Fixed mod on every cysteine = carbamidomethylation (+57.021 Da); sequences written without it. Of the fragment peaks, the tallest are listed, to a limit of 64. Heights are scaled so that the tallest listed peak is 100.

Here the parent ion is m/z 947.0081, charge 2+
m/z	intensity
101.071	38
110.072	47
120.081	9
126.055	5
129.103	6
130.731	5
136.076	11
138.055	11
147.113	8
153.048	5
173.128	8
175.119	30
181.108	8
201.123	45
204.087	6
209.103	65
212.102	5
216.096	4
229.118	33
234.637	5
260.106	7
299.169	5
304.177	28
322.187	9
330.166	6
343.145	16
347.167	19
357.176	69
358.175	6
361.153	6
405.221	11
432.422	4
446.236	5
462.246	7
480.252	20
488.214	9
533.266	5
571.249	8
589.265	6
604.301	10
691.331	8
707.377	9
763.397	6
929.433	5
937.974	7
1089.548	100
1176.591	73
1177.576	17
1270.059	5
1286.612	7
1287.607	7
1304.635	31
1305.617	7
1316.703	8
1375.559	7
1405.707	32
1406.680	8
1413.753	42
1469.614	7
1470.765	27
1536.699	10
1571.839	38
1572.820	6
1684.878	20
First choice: HAITGPPTELITSEVTAR (confidence 90%)
Precursor mass error: +0.7 ppm
Matched intensity: 35%
Taxon: Homo sapiens
Precursor neutral mass: 1892.002 Da
Specificity: one end was not made by the enzyme
Order not fixed by the main ion series: H1-A2, P7-I11, T12-A17
What each peak is:
175.119  y_1
763.397  y_7
1316.703  y_12
1413.753  y_13
707.377  y_13++
1470.765  y_14
1571.839  y_15
1684.878  y_16
209.103  b_2
322.187  b_3
480.252  b_5
304.177  b_3-H2O
405.221  b_4-H2O
462.246  b_5-H2O
181.108  a_2
330.166  internal EVT
110.072  imm(H)

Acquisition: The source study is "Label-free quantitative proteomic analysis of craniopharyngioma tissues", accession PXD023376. Sample source (organism): Homo sapiens. Experimental condition: material: tumor tissue; clinical group: papillary craniopharyngioma. Cleavage enzyme: trypsin. Instrument and fragmentation method: Q Exactive Plus, HCD.